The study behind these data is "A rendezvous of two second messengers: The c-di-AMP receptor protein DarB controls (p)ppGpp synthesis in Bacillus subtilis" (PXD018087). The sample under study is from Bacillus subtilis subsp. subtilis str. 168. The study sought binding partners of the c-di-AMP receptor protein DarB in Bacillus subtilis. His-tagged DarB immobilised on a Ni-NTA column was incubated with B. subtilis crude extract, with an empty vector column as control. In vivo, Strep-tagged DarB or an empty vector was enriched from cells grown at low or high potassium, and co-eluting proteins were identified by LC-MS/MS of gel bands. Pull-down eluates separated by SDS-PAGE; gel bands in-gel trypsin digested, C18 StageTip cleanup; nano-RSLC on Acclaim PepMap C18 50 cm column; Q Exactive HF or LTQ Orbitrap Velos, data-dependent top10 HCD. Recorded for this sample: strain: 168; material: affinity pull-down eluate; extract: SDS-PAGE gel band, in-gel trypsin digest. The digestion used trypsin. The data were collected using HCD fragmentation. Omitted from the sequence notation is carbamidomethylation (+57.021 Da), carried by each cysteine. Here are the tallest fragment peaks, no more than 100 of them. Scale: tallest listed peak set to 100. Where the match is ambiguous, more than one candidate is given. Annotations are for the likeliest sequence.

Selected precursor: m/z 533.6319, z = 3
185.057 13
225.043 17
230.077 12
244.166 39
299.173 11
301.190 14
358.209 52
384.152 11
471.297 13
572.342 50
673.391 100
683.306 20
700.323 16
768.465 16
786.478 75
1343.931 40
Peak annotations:
y2 +PK	244.17
y3 +G	301.19
y4 +G	358.21
y5 +I	471.30
y6 +T	572.34
y7 +T	673.39
y8 +L	786.48
b2 +DN	230.08
b7	700.32
y8-18	768.47
b4-18	384.15
b7-17	683.31
int ANL	299.17
Proposed peptide: DNTAANLLLTTIGGPK
Probability: 99%
Alternatives: none found
Formula: C69H119N19O24
Monoisotopic mass: 1597.8675 Da
Mass error: +4.0 ppm
Matched intensity: 86%
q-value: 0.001
Protein: Beta-lactamase (A0A1U7PGS7)
Location: 129-144
Species: Bacillus subtilis
Peptide ends: one end was not made by the enzyme
Stretches of unproven order: D1-N2, T3-L7, P15-K16